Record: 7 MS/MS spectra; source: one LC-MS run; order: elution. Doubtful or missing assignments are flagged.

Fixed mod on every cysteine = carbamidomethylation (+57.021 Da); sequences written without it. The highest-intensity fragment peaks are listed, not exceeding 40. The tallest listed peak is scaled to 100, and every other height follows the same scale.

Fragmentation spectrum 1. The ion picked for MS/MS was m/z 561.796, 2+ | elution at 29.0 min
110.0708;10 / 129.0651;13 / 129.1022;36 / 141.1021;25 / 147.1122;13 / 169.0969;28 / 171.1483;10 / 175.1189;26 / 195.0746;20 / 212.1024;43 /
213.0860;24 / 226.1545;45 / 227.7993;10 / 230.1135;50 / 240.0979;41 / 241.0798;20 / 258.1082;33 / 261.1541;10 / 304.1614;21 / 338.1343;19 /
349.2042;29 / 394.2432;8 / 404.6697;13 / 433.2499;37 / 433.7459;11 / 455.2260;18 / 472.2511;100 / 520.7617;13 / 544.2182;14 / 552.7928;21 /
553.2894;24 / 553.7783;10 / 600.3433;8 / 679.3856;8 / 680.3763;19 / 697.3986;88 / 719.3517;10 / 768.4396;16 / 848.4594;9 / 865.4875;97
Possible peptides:
* QEPAPKPNNK | very high
Labelled peaks: 129.1022 = y1-H2O+; 141.1021 = internal-PA-CO; 147.1122 = y1+; 169.0969 = internal-PA; 212.1024 = internal-PN; 226.1545 = internal-PK; 230.1135 = a2+; 240.0979 = b2-H2O+; 241.0798 = b2-NH3+; 258.1082 = b2+; 261.1541 = y2+; 338.1343 = b3-NH3+; 349.2042 = y6++; 394.2432 = internal-PAPK; 433.2499 = y8++; 455.2260 = y4-NH3+; 472.2511 = y4+; 552.7928 = prec-H2O++; 553.2894 = prec-NH3++; 600.3433 = y5+; 680.3763 = y6-NH3+; 697.3986 = y6+; 768.4396 = y7+; 848.4594 = y8-NH3+; 865.4875 = y8+

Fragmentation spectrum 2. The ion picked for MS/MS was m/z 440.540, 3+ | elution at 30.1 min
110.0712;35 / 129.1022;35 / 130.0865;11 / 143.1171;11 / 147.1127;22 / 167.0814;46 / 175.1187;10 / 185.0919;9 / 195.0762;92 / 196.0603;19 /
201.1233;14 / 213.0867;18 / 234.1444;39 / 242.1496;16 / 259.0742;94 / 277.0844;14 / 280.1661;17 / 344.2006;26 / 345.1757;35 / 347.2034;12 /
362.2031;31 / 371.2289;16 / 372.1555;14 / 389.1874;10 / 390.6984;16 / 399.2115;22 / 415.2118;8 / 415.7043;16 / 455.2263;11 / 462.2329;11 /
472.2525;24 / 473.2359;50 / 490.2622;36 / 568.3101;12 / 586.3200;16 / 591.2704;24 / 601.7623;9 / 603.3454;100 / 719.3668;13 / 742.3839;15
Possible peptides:
* VEEDQKEDATR | high
Labelled peaks: 175.1187 = y1+; 201.1233 = a2+; 347.2034 = y3+; 415.2118 = y7-H2O++; 415.7043 = y7-NH3++; 462.2329 = y4+; 591.2704 = y5+; 601.7623 = y10-H2O++; 719.3668 = y6+

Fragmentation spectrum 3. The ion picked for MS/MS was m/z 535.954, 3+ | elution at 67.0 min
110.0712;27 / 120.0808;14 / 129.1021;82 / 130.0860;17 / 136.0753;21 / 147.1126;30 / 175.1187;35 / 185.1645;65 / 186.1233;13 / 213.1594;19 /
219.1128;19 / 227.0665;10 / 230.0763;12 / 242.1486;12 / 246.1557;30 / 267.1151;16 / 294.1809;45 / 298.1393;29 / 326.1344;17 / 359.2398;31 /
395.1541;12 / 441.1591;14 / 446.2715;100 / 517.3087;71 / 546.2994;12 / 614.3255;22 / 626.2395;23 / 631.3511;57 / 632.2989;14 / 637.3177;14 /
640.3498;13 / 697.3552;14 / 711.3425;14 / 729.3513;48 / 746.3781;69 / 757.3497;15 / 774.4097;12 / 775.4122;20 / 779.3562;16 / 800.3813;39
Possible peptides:
* LVLQNGAHEVFNHK | low
Labelled peaks: 110.0712 = H immonium; 120.0808 = F immonium; 129.1021 = y1-H2O+; 130.0860 = y1-NH3+; 147.1126 = y1+; 185.1645 = a2+; 213.1594 = b2+; 632.2989 = y11-NH3++; 697.3552 = y12++

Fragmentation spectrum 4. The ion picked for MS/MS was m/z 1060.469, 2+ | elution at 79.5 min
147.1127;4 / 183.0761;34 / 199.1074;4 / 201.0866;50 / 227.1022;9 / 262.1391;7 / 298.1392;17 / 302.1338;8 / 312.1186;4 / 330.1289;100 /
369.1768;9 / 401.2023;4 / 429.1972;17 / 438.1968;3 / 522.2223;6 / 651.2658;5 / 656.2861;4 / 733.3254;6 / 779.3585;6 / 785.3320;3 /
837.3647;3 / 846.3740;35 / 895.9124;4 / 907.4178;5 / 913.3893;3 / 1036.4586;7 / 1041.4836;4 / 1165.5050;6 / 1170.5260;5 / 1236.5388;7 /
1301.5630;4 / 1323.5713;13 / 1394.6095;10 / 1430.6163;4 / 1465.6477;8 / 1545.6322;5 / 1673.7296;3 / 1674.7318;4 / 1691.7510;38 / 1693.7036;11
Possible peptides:
* (ac)-SAEVPEAASAEEQKEMEDK | very high
Labelled peaks: 147.1127 = y1+; 183.0761 = b2-H2O+; 199.1074 = internal-PE-CO; 201.0866 = b2+; 227.1022 = internal-PE; 262.1391 = y2+; 298.1392 = internal-PEA; 302.1338 = a3+; 312.1186 = b3-H2O+; 330.1289 = b3+; 369.1768 = internal-PEAA; 401.2023 = a4+; 429.1972 = b4+; 522.2223 = y4+; 651.2658 = y5+; 733.3254 = y13++; 779.3585 = y6+; 837.3647 = y15-H2O++; 846.3740 = y15++; 895.9124 = y16++; 907.4178 = y7+; 1036.4586 = y8+; 1165.5050 = y9+; 1236.5388 = y10+; 1323.5713 = y11+; 1394.6095 = y12+; 1465.6477 = y13+; 1673.7296 = y15-H2O+; 1674.7318 = y15-H2O+ 13C; 1691.7510 = y15+

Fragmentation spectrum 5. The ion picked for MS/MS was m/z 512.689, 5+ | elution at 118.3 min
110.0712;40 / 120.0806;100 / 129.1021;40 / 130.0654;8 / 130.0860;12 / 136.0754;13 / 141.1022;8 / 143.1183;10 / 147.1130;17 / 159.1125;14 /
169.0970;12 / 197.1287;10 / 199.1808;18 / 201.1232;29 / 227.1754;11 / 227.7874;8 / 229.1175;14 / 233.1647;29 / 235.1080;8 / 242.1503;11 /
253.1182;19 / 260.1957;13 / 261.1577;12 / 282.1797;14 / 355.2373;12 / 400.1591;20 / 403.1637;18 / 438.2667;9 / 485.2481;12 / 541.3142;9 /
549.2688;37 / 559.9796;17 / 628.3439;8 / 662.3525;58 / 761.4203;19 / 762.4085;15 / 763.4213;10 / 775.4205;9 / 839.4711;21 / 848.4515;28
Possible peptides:
* LLQLADIDPTLRPTHLSLMHFK | low
Labelled peaks: 110.0712 = H immonium; 120.0806 = F immonium; 129.1021 = y1-H2O+; 130.0860 = y1-NH3+; 147.1130 = y1+; 199.1808 = a2+; 227.1754 = b2+; 355.2373 = b3+; 559.9796 = y14+++; 762.4085 = y6+; 839.4711 = y14++

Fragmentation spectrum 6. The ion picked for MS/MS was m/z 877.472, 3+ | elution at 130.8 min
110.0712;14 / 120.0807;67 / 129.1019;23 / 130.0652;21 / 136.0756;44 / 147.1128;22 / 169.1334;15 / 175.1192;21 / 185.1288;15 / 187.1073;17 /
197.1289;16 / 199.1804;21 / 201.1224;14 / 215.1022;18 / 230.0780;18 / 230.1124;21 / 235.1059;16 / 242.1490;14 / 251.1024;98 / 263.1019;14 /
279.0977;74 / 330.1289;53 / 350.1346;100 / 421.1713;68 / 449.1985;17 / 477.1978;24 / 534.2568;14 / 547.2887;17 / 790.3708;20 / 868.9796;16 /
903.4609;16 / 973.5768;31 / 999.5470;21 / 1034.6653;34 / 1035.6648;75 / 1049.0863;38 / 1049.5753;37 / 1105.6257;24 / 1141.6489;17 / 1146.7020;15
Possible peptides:
* DYAAIVEQNLQHFKPVFQLLEK | high
Labelled peaks: 110.0712 = H immonium; 120.0807 = F immonium; 129.1019 = y1-H2O+; 136.0756 = Y immonium; 147.1128 = y1+; 169.1334 = internal-PV-CO; 185.1288 = internal-AI; 197.1289 = internal-PV; 235.1059 = internal-YA; 242.1490 = internal-LQ; 251.1024 = a2+; 279.0977 = b2+; 350.1346 = b3+; 421.1713 = b4+; 534.2568 = b5+; 973.5768 = y8+; 999.5470 = y16++; 1049.0863 = y17++; 1105.6257 = y18++

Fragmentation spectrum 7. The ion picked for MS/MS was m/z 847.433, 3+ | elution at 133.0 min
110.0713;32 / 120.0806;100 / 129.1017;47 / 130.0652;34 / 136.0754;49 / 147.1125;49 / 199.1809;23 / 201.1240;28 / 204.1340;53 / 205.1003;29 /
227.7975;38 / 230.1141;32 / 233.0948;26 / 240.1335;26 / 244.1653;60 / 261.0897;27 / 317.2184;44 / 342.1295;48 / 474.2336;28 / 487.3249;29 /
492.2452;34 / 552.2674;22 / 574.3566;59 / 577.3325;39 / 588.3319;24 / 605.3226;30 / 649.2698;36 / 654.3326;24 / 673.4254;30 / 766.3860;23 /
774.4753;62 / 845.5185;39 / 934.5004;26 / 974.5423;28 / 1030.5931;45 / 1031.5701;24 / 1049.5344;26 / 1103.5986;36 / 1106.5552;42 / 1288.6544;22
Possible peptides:
* VPFLNSYIDGVTMEEATVSGILGK | very high
Labelled peaks: 120.0806 = F immonium; 129.1017 = y1-H2O+; 136.0754 = Y immonium; 147.1125 = y1+; 201.1240 = internal-VT; 204.1340 = y2+; 205.1003 = internal-TM-CO; 233.0948 = internal-TM; 244.1653 = y5++; 261.0897 = internal-ME; 317.2184 = y3+; 487.3249 = y5+; 574.3566 = y6+; 673.4254 = y7+; 774.4753 = y8+; 845.5185 = y9+; 934.5004 = b8+; 974.5423 = y10+; 1049.5344 = b9+; 1103.5986 = y11+; 1106.5552 = b10+; 1288.6544 = b12-H2O+

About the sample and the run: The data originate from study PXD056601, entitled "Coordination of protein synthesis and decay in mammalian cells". Sample source (organism): Mus musculus. Enzymatic digestion was performed using trypsin. MS2 spectra: HCD, acquired on Orbitrap Exploris 480.